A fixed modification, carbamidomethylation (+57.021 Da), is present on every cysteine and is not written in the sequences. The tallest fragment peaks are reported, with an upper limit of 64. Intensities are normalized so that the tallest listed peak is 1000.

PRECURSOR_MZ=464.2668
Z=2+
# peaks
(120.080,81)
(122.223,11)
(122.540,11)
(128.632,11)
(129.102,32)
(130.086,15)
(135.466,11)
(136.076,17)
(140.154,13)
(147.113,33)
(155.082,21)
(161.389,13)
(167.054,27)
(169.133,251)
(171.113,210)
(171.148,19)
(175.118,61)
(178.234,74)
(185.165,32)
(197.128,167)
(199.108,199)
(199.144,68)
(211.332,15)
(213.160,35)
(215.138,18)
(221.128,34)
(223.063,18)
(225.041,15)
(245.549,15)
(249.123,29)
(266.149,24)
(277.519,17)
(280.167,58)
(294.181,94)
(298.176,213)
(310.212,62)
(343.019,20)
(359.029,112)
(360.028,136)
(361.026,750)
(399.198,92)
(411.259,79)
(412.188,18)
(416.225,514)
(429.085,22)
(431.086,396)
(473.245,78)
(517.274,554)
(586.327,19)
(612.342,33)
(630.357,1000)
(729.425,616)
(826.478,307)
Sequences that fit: {"TPVLTPGSR": "confident, 99%"}
Formula: C40H70N12O13 | Theoretical neutral mass: 926.5185 Da | Bonds covered: 6 of 8 | Neutral mass: 926.519 Da | Order not shown by the fragments: P6-S8
Fragment ions: 155.082 [internal-PG], 169.133 [internal-PV-CO], 171.113 [a2], 175.118 [y1], 185.165 [internal-VL-CO], 197.128 [internal-PV], 199.108 [b2], 213.160 [internal-VL], 215.138 [internal-LT], 280.167 [b3-H2O], 298.176 [b3], 310.212 [internal-PVL], 399.198 [y4-NH3], 411.259 [b4], 416.225 [y4], 517.274 [y5], 612.342 [y6-H2O], 630.357 [y6], 729.425 [y7], 826.478 [y8]

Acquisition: Organisms in this study: Spodoptera frugiperda and Trichoplusia ni. Conditions of this sample: strain: High Five; material: cells; extract: tryptic peptides, high pH reversed-phase prefractionated; method: MaxQuant Andromeda peak list, HCD FTMS. The sample was digested using trypsin. Fragment peaks have been charge-reduced to 1+ wherever their charge could be determined.